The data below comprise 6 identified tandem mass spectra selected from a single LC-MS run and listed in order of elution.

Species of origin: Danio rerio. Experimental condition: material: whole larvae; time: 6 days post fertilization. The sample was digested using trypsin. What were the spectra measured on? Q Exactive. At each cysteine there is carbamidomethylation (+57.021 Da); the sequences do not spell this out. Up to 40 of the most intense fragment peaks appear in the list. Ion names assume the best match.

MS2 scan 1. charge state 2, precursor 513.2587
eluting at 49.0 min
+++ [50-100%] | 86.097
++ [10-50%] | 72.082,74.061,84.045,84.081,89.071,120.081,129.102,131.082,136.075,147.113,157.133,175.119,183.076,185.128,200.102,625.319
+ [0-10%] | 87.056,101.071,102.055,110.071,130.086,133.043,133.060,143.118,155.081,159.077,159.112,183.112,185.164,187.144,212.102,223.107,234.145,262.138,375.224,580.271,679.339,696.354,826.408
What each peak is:
* 147.11 = y1 +K
* 234.15 = y2 +S
* 580.27 = y5 +CSV
* 679.34 = y6 +V
* 826.41 = y7 +F
* 200.10 = b2 +AQ
* 129.10 = y1-H2O
* 130.09 = y1-NH3
* 183.08 = b2-NH3
* 72.08 = V immonium
* 84.05 = Q-NH3 immonium
* 84.08 = K-NH3 immonium
* 101.07 = Q immonium
* 120.08 = F immonium
* 133.04 = C(cam) immonium
Interpretation: AQFVCSVSK (0.99)

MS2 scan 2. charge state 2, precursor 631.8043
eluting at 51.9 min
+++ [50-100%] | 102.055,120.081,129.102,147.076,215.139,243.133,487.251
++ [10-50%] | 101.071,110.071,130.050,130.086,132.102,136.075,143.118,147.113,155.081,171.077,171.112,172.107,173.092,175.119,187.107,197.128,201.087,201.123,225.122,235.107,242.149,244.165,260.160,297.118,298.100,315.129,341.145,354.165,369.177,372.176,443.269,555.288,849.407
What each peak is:
* 147.11 = y1 +K
* 487.25 = y5
* 849.41 = y8 +SFQ
* 315.13 = b3 +QAD
* 129.10 = y1-H2O
* 130.09 = y1-NH3
* 297.12 = b3-H2O
* 298.10 = b3-NH3
* 101.07 = a1
* 172.11 = a2
* 341.15 = internal-PGGE
* 102.06 = E immonium
* 120.08 = F immonium
Interpretation: QADVSFQPGGEK (0.90)

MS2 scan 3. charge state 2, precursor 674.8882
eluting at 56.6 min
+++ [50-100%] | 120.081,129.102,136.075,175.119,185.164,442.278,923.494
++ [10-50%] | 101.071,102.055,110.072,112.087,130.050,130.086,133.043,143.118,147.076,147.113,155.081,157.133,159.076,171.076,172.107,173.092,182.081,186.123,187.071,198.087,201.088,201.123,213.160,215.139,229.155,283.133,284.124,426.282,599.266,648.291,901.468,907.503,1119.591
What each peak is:
* 175.12 = y1 +R
* 442.28 = y4 +GPL
* 923.49 = y9
* 213.16 = b2 +VI
* 426.28 = b4 +GR
* 907.50 = b9
* 1119.59 = y11-NH3
* 185.16 = a2
* 284.12 = internal-PEG
* 102.06 = E immonium
* 112.09 = R-NH3 immonium
Interpretation: VIGRPSAPEGPLR (0.90)

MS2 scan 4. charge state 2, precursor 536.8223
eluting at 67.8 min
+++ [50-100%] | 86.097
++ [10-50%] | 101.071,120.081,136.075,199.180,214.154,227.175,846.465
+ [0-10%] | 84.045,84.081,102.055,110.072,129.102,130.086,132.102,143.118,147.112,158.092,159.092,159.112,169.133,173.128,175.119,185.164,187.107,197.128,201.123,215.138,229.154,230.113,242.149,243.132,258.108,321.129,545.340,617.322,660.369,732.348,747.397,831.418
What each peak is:
* 175.12 = y1 +R
* 545.34 = y5
* 660.37 = y6 +D
* 747.40 = y7 +S
* 846.47 = y8 +V
* 227.18 = b2 +II
* 158.09 = y1-NH3
* 199.18 = a2
* 159.11 = internal-VS-CO
* 173.13 = internal-VT-CO
* 187.11 = internal-VS
* 201.12 = internal-VT
* 86.10 = L/I immonium
Interpretation: IIVSDVVTAR (0.99)

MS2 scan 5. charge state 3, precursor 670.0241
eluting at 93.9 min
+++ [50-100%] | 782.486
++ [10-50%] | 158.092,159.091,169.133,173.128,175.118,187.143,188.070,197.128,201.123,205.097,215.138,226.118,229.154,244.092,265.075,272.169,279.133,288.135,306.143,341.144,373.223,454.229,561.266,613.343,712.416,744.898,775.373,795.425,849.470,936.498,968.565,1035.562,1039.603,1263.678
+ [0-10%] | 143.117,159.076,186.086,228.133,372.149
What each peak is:
* 175.12 = y1 +R
* 272.17 = y2 +P
* 613.34 = y5 +QNV
* 712.42 = y6 +V
* 849.47 = y7 +H
* 936.50 = y8 +S
* 1035.56 = y9 +V
* 1263.68 = y11 +DL
* 744.90 = y13++ +PQ
* 795.43 = y14++ +T
* 205.10 = b2 +FG
* 306.14 = b3 +T
* 158.09 = y1-NH3
* 288.14 = b3-H2O
* 341.14 = internal-PQD
* 454.23 = internal-PQDL
Interpretation: FGTITPQDLVSHVQNVPR (0.99)

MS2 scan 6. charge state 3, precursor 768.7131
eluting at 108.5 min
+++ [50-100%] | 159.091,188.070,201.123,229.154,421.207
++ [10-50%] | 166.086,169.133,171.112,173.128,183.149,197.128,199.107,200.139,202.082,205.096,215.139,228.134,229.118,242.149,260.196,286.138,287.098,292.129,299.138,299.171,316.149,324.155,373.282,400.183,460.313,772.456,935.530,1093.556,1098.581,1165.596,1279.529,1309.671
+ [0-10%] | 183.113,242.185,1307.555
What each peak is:
* 260.20 = y2 +LK
* 373.28 = y3 +I
* 772.46 = y7
* 935.53 = y8 +Y
* 1098.58 = y9 +Y
* 228.13 = b2 +LN
* 299.17 = b3 +A
* 242.19 = y2-H2O
* 200.14 = a2
* 287.10 = internal-GND
* 400.18 = internal-GNDI
* 159.09 = W immonium
Interpretation: LNADLWNSEYYYGNDIILK (0.90)